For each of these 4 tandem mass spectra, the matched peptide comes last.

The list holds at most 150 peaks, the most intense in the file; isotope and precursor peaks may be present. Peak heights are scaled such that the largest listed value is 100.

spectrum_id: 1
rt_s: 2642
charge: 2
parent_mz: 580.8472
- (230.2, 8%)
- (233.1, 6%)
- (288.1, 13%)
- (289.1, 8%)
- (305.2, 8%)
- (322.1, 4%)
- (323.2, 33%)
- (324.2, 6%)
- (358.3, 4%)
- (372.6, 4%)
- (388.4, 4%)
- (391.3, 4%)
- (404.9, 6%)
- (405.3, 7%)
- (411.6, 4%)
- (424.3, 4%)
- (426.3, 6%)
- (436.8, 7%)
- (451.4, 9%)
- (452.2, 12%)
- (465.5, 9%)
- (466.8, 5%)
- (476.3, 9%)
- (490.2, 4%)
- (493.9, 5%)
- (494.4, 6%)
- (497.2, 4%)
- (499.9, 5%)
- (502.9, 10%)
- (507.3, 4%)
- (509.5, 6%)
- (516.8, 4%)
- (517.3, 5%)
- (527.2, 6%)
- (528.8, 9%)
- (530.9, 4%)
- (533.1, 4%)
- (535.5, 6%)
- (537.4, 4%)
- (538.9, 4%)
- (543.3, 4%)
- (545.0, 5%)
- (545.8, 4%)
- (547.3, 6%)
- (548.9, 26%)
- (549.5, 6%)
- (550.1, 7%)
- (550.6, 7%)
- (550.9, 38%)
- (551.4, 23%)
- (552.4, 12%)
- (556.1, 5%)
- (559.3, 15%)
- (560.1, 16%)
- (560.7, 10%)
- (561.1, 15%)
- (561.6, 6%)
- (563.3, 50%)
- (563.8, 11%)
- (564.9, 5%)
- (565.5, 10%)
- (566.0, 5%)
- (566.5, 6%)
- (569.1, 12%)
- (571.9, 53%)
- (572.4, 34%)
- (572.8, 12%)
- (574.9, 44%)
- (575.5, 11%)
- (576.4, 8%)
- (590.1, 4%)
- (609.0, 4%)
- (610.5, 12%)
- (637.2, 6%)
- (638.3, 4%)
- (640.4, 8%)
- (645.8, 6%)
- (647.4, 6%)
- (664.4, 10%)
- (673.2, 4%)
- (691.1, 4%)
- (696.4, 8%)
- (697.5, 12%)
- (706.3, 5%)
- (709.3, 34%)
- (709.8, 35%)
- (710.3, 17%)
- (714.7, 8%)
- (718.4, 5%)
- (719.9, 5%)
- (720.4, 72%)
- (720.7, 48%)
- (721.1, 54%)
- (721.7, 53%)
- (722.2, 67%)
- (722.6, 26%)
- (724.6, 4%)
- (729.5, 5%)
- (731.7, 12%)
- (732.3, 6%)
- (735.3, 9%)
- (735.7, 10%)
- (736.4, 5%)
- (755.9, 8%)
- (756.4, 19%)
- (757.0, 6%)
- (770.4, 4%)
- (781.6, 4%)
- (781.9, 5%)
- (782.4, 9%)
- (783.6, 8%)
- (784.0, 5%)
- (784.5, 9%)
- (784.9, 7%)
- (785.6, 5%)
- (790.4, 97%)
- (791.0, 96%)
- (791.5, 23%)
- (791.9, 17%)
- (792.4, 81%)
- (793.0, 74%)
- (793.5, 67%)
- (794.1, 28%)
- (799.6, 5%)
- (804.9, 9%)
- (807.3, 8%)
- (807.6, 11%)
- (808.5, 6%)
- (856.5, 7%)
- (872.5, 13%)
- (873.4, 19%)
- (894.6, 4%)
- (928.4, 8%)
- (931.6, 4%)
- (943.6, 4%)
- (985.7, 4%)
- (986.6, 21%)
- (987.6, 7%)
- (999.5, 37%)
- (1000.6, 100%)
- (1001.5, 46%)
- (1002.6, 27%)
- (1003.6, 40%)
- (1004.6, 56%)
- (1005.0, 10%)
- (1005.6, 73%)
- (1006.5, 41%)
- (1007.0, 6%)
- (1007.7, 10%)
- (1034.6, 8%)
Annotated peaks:
497.2	y5+
610.5	y6+ +L
709.3	y7+ +V
452.2	b1+ +[+304.2071]-F
551.4	b2+ +V
664.4	b3+ +L
735.3	b4+ +A
872.5	b5+ +H
986.6	b7+ +GG
424.3	a1+
571.9	p-H2O++
987.6	b7+ M+1
Likeliest peptide: [+304.2071]-FVLAHGGR, 0.90
Molecular formula: C47[13C]7H86N14[15N]2O12 | Theoretical neutral mass: 1159.6787 Da | Precursor mass error: +1.0 ppm | Bond coverage: 6 of 7

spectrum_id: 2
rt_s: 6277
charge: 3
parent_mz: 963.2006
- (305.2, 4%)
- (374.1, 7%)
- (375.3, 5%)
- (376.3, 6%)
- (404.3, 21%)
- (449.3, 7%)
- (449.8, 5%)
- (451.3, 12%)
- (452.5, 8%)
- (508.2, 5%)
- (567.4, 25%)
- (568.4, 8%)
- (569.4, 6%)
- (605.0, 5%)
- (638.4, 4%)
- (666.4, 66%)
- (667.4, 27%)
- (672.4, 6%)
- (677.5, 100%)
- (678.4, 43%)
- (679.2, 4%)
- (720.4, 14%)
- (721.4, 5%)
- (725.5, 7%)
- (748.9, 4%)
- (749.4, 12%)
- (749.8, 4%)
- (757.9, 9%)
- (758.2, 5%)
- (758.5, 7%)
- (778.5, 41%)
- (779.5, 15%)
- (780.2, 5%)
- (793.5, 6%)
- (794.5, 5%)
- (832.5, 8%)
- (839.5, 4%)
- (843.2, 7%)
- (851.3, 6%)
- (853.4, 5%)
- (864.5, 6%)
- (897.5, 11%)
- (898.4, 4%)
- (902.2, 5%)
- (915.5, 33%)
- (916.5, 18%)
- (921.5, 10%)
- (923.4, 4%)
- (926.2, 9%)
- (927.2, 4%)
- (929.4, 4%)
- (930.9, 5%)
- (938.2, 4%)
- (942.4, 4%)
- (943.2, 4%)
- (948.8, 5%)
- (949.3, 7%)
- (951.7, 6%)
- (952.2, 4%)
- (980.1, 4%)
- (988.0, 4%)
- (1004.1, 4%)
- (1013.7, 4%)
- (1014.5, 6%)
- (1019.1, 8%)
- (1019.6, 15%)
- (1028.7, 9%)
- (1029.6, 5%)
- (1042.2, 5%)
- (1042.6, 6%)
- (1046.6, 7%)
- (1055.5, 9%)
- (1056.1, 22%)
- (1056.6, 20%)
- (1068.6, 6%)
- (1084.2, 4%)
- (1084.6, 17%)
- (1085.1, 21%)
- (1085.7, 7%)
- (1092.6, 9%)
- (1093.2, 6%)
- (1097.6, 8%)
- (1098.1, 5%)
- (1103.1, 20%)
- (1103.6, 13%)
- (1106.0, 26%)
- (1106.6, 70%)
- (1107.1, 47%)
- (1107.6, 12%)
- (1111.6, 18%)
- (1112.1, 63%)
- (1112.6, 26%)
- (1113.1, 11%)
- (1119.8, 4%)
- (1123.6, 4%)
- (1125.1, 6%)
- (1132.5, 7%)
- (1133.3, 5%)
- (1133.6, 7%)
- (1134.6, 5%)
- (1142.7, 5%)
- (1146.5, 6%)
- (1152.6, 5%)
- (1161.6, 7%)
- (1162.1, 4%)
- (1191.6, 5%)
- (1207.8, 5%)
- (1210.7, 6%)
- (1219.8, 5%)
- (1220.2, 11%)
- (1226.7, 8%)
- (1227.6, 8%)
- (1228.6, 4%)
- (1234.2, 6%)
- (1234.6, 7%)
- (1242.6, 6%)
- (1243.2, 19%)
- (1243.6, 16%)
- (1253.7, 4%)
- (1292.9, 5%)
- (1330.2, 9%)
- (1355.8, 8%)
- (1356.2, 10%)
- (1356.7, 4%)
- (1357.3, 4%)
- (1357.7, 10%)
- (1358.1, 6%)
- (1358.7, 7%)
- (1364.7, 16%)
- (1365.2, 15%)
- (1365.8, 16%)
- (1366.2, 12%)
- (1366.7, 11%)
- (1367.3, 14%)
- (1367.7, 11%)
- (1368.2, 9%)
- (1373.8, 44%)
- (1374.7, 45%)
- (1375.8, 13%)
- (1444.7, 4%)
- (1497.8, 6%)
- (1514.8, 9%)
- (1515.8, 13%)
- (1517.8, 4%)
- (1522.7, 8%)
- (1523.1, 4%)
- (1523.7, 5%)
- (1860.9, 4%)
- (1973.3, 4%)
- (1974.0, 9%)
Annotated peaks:
451.3	y1+ +K[+304.2071]
677.5	y3+ +PE
778.5	y4+ +T
915.5	y5+ +H
1028.7	y6+ +L
1514.8	y10+
757.9	y10++
1111.6	y17++
1242.6	y19++ +YV
404.3	b1+ +[+304.2071]-V
567.4	b2+ +Y
666.4	b3+ +V
864.5	b5+ +PT
1068.6	b7+ +GF
1226.7	b9+ +SA
1373.8	b10+ +F
1055.5	b16++
1106.6	b17++ +T
897.5	y5-H2O+
1253.7	y8-NH3+
376.3	a1+
638.4	a3+
921.5	b6+ or b14-H2O++
568.4	b2+ M+1
667.4	b3+ M+1
678.4	y3+ M+1
779.5	y4+ M+1
898.4	y5-H2O+ M+1
916.5	y5+ M+1
1029.6	y6+ M+1
1227.6	b9+ M+1
1374.7	b10+ M+1
Likeliest peptide: [+304.2071]-VYVPTGFSAFPFELLHTPEK[+304.2071], 0.99
Molecular formula: C127[13C]14H209N25[15N]4O35 | Theoretical neutral mass: 2886.5817 Da | Precursor mass error: -0.6 ppm | Bond coverage: 12 of 19

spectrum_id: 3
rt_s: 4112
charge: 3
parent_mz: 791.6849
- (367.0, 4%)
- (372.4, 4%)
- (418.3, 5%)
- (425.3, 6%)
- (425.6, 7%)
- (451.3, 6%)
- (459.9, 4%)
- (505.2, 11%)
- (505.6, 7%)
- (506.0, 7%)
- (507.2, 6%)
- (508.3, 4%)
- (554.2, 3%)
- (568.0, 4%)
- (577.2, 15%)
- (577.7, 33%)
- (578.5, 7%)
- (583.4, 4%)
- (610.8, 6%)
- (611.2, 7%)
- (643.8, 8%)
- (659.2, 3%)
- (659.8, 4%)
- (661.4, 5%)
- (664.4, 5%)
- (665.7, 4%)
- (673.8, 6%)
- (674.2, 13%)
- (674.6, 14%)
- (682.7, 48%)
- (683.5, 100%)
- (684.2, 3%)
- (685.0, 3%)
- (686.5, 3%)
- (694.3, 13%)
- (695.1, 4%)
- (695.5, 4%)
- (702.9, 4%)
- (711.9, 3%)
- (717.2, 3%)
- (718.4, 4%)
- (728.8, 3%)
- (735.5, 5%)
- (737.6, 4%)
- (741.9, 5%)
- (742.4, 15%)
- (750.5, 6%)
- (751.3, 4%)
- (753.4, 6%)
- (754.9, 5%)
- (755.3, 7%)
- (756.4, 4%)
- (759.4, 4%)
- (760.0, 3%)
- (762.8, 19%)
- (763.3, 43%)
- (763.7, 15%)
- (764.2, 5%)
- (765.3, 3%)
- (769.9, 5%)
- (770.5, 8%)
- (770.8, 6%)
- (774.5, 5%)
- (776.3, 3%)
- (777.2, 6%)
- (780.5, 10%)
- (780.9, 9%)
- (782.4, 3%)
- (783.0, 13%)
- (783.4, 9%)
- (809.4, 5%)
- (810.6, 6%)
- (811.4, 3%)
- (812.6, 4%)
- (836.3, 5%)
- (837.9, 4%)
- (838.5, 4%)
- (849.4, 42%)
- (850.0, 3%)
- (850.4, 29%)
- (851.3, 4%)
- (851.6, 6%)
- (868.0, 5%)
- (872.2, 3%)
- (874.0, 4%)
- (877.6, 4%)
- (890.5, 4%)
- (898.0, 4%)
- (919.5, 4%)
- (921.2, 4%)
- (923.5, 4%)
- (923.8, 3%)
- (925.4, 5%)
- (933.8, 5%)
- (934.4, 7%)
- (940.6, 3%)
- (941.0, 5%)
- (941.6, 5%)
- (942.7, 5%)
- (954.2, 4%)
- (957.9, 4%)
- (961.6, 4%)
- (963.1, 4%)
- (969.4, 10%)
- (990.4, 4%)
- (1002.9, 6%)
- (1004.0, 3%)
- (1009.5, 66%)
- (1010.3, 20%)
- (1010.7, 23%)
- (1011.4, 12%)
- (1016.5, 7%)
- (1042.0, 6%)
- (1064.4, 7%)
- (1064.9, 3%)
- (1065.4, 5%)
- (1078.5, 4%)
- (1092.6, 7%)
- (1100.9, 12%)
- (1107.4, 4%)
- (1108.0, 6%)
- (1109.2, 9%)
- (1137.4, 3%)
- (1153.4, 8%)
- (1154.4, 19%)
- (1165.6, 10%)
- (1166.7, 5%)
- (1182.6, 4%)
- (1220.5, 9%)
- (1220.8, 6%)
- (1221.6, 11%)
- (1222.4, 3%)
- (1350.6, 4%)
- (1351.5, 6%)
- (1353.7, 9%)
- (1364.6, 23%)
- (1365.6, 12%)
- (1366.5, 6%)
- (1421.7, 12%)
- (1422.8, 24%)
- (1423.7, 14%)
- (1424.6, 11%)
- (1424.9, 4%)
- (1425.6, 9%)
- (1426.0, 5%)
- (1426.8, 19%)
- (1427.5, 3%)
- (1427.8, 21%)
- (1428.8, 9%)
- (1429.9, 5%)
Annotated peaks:
809.4	y7+
969.4	y8+ +C[+57.0215]
1153.4	y10+ +PS
577.7	y10++
1364.6	y12+ +PN
682.7	y12++
763.3	y13++ +C[+57.0215]
750.5	b4+
849.4	b5+ +V
1009.5	b6+ +C[+57.0215]
1220.5	b8+ +PN
783.0	b11++ +PSC[+57.0215]
1010.3	b6+ M+1
1365.6	y12+ M+1
Likeliest peptide: [+304.2071]-SGDWVC[+57.0215]PNPSC[+57.0215]GNMNFAR, 0.90
Molecular formula: C93[13C]7H150N28[15N]2O31S3 | Theoretical neutral mass: 2372.0421 Da | Precursor mass error: -3.9 ppm | Bond coverage: 6 of 17

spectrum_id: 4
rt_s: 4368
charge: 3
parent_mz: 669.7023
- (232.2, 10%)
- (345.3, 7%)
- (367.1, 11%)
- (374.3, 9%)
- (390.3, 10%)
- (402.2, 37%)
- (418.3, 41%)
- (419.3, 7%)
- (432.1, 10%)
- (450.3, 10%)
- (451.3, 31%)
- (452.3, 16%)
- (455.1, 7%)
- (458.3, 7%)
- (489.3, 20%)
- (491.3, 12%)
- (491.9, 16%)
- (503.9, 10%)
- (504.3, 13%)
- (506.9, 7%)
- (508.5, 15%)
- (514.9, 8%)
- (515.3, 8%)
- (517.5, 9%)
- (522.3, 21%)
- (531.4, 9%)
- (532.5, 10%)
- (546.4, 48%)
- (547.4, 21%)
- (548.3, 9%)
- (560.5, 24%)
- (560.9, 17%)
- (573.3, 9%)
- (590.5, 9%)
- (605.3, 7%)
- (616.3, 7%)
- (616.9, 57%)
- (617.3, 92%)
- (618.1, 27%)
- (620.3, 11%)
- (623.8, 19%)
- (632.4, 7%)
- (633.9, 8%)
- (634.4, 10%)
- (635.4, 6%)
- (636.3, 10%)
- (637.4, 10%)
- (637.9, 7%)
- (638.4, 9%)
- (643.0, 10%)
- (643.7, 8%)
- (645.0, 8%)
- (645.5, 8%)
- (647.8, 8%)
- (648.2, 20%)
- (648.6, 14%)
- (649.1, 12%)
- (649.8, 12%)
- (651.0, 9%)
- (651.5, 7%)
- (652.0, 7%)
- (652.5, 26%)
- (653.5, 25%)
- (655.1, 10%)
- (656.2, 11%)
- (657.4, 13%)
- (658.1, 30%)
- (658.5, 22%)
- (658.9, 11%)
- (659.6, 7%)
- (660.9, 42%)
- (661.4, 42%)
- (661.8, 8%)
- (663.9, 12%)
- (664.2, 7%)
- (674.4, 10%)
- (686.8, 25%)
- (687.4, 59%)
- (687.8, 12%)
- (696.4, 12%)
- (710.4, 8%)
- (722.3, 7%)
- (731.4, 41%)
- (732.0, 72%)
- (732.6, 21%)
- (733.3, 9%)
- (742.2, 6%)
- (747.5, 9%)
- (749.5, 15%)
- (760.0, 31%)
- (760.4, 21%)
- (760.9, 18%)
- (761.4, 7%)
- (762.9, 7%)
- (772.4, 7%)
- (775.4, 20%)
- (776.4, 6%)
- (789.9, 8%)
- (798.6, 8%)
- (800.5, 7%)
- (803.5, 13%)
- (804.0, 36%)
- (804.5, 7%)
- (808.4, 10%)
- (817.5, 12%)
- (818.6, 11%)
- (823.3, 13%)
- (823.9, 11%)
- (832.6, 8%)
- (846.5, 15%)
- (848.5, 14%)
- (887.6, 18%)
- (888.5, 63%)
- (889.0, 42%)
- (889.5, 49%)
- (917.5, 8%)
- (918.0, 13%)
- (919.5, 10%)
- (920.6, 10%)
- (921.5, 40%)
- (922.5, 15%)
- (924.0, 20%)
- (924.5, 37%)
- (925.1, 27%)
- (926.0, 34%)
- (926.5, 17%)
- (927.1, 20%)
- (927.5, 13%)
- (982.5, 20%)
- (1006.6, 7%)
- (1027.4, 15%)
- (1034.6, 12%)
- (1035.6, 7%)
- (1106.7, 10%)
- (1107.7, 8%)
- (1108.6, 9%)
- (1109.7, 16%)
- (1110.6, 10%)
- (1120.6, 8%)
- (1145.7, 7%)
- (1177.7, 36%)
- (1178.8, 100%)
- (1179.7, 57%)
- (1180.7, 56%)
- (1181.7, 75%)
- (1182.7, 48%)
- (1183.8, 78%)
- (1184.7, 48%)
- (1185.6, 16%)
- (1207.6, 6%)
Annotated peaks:
232.2	y2+ +GR
345.3	y3+ +L
402.2	y4+ +G
489.3	y5+ +S
546.4	y6+ +G
617.3	y7+ +A
674.4	y8+ +G
775.4	y9+ +T
808.4	y17++
491.3	b2+ +[+304.2071]-SV
846.5	b6+
1006.6	b7+ +C[+57.0215]
616.9	b9++ +LI
731.4	b12++ +TGA
760.0	b13++ +G
803.5	b14++ +S
888.5	y10+ or b16++
547.4	y6+ M+1
776.4	y9+ M+1
Likeliest peptide: [+304.2071]-SVAGQVC[+57.0215]LITGAGSGLGR, 0.90
Molecular formula: C78[13C]7H148N24[15N]2O27S | Theoretical neutral mass: 2006.0903 Da | Precursor mass error: -2.6 ppm | Bond coverage: 12 of 17

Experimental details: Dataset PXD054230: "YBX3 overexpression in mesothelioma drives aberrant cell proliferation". Organism(s): Homo sapiens. The study examines changes in RNA-binding proteins in malignant pleural mesothelioma using orthogonal organic phase separation (OOPS). Interfaces (RNA-bound proteins) and inputs (total proteome) of three patient-derived mesothelioma cell lines and healthy primary control cells grown under standard conditions were TMT-multiplexed and analysed, with each deposited result covering all cell lines. The sample: material: cultured cells; mixed conditions: mesothelioma patient-derived cell lines 7T, 8T, 13T and healthy primary control cells. Cleavage enzyme: trypsin. Measured on Orbitrap Fusion Lumos (CID). The fragment scans are low resolution (about ±0.5 m/z).